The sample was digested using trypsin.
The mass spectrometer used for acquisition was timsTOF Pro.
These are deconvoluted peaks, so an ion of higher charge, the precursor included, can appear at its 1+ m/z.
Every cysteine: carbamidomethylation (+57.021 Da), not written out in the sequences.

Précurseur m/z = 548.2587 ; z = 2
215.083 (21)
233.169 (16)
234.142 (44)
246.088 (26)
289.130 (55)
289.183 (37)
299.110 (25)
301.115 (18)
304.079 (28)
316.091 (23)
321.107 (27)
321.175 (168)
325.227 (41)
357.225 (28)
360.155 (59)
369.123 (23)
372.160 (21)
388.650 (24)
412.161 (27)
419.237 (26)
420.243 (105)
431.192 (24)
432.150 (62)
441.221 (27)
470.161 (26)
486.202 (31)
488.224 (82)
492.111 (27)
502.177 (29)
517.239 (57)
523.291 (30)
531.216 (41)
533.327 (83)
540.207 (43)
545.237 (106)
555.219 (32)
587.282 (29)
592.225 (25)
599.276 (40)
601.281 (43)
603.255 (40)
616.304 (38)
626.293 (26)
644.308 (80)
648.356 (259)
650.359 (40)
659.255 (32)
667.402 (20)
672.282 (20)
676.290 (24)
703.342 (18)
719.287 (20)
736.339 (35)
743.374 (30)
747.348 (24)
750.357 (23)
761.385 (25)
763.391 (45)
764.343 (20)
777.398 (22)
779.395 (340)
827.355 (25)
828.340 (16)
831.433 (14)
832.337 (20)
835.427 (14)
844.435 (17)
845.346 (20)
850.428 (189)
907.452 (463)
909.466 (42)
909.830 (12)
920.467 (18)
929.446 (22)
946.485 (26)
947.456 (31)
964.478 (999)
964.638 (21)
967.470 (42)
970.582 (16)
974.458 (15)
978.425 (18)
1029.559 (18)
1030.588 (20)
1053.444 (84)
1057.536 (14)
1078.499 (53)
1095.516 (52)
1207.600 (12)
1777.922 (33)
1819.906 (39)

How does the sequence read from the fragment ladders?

The uncharged mass of the precursor at m/z 548.2587 (2+) is 1094.503 Da.

y ions read from the C-terminal end; the starting point is water plus a proton (19.018):
y2 234.142: +215.124 = perhaps K + S (order unknown)
y3 321.175: +87.033 = S
y4 420.243: +99.068 = V
y5 533.327: +113.084 = L/I
y6 648.356: +115.029 = D
y7 779.395: +131.039 = M
y8 850.428: +71.033 = A
y9 907.452: +57.024 = G
y10 964.478: +57.026 = G
From the final y ion to the full peptide (MH+): 131.03 = M

These singly charged ions give only part of the sequence: MGGAMDLVS[gap 215.124]. L stands for leucine or isoleucine, which have the same mass.

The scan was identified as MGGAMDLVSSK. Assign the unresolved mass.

SK weighs 215.127, for the gap of 215.124.
Total: 1094.510 Da calculated, 1094.503 Da from the precursor.

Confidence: 0.99
Marked peaks:
234.14  y2 +SK
321.18  y3 +S
420.24  y4 +V
533.33  y5 +L
648.36  y6 +D
779.40  y7 +M
850.43  y8 +A
907.45  y9 +G
964.48  y10 +G
246.09  b3 +MGG
761.39  y7-H2O
947.46  y10-NH3
1095.52  precursor
360.16  internal MDL
431.19  internal AMDL